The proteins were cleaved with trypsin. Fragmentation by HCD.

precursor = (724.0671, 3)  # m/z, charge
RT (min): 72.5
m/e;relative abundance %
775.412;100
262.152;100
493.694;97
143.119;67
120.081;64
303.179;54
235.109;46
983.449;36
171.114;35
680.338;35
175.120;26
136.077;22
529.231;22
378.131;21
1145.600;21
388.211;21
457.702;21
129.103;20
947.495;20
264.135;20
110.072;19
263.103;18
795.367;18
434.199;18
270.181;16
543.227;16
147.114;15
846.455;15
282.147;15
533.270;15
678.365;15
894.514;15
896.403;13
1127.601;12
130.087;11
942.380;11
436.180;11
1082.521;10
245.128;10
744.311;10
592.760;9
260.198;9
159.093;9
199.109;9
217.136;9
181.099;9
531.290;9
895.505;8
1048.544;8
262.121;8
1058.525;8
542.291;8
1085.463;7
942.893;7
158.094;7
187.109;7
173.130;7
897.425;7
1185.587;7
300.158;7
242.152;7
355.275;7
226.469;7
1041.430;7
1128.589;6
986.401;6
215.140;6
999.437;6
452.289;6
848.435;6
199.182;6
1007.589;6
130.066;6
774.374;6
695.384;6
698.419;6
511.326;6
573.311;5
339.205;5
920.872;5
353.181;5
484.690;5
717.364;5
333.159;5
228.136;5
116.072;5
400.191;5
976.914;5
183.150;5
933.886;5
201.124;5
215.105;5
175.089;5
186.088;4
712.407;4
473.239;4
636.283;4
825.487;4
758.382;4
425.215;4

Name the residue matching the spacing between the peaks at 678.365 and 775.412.
Between the peaks lies a gap of 97.047, matching proline (P), for which the residue mass is 97.053.

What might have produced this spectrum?
VGLIQNSISLPTTAPFLDQR [99%]

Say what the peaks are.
{"y1": 175.120, "y2": 303.179, "y4": 531.290, "y5": 678.365, "y6": 775.412, "y6++": 388.211, "y7": 846.455, "y8": 947.495, "y9": 1048.544, "y10": 1145.600, "y10++": 573.311, "b3": 270.181, "b5": 511.326, "b7": 712.407, "b8": 825.487, "y1-NH3": 158.094, "y3-H2O": 400.191, "y6-NH3": 758.382, "y10-H2O": 1127.601, "y10-NH3": 1128.589, "b7-NH3": 695.384, "b9-H2O": 894.514, "b9-NH3": 895.505, "b10-H2O": 1007.589, "a2": 129.103, "int(PTT-H2O)": 282.147, "int(PTT)": 300.158, "int(PFLD)": 473.239, "immonium F": 120.081}

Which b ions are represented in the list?
b3, b5, b7 and b8.

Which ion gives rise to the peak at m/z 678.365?
m/z 678.365 represents y5, namely the last 5 residues (FLDQR), charge 1+.

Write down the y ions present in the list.
y1, y2, y4, y5, y6, y7, y8, y9 and y10.

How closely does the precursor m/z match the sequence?
Compared with the calculated m/z (724.0671), the error amounts to 0.0 ppm.